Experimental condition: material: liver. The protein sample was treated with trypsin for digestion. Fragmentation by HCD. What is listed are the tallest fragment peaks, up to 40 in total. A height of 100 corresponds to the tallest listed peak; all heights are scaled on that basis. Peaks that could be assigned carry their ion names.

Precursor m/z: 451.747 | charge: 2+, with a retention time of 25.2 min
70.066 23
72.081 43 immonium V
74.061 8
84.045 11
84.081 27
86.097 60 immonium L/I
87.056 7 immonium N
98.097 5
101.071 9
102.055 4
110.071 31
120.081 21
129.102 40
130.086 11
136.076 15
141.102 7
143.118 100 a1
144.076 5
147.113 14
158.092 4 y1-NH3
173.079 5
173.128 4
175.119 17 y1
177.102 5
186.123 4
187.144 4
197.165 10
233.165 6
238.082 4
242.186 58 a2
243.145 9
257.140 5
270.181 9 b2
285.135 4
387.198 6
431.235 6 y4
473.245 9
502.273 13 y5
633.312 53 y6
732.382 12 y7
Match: (+57.02)-LVMAAANR (prob. 85%); alternatively something unlisted (prob. 15%)
Explained intensity: 55%
Order not fixed by the main ion series: A5-N7